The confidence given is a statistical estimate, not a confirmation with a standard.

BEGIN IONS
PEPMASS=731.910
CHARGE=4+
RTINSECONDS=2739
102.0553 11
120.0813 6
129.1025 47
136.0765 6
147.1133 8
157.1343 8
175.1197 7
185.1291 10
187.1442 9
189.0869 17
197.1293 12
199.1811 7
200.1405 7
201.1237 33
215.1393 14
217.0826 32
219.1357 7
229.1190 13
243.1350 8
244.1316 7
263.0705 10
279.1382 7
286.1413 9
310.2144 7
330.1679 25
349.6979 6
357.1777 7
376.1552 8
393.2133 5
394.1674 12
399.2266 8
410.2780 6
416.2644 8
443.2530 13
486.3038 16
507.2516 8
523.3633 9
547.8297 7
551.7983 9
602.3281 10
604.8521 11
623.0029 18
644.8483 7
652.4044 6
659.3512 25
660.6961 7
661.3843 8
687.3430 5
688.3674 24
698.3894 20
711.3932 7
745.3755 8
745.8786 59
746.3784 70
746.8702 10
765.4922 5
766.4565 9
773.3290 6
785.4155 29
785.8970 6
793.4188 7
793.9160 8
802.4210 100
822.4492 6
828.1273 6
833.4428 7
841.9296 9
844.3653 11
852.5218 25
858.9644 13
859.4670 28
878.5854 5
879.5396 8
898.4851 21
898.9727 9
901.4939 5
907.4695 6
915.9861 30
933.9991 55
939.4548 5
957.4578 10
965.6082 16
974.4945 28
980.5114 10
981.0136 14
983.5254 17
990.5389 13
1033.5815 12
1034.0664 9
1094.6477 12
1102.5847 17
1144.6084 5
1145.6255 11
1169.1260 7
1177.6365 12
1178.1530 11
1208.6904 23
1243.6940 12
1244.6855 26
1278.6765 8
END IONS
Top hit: SEIIKPLALENILDSSVKDLSGGELQR - very high, 99%
Modified residues: none
Formula: C127H218N34O44
Calculated monoisotopic mass: 2923.5866 Da
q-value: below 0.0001
Organism: Methanococcus maripaludis
Observed mass: 2923.611 Da
Residues whose order the peaks leave open: S1-E2, P6-A8, S16-V17, G23-E24, L25-Q26
Fragment ions: [(802.4210, "y_15 2+"), (746.3784, "y_7"), (745.8786, "y_14 2+"), (201.1237, "LS internal"), (217.0826, "b_2"), (915.9861, "y_17 2+"), (859.4670, "y_8"), (974.4945, "y_9"), (330.1679, "b_3"), (659.3512, "y_6"), (852.5218, "b_8"), (688.3674, "y_13 2+"), (1208.6904, "b_11"), (189.0869, "a_2"), (1102.5847, "y_10"), (965.6082, "b_9"), (215.1393, "EI-CO internal"), (981.0136, "y_18 2+ isotope"), (858.9644, "y_16 2+"), (443.2530, "b_4"), (1094.6477, "b_10"), (1177.6365, "y_22 2+"), (1033.5815, "b_19 2+"), (102.0553, "imm. E"), (604.8521, "b_11 2+"), (980.5114, "y_18 2+"), (957.4578, "y_9-NH3"), (602.3281, "y_5"), (185.1291, "LA internal"), (551.7983, "y_10 2+"), (416.2644, "y_3"), (243.1350, "EI internal"), (793.9160, "y_15-NH3 2+"), (157.1343, "LA-CO internal"), (357.1777, "LEN internal"), (1169.1260, "y_22-NH3 2+"), (547.8297, "b_10 2+"), (175.1197, "y_1"), (644.8483, "y_12 2+"), (793.4188, "y_15-H2O 2+"), (244.1316, "KD internal"), (907.4695, "y_17-NH3 2+"), (410.2780, "KPLA internal"), (828.1273, "y_23 3+")]
Probable second peptide in the scan: DIGLIIHMSAGTSISPDPNKK (3+), giving y_1 147.1133, b_2 229.1190, b_3 286.1413, b_4 399.2266, y_4 486.3038, y_6 698.3894, y_7 785.4155

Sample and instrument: Species in the dataset: Nitratidesulfovibrio vulgaris str. Hildenborough and Methanococcus maripaludis S2. Sample details: treatment: monoculture; material: whole cells; medium: CCMA medium, anaerobic, 37 °C; time: stationary phase. Enzyme: trypsin. Peptides were fragmented with HCD and the spectra were recorded on Orbitrap Exploris 480.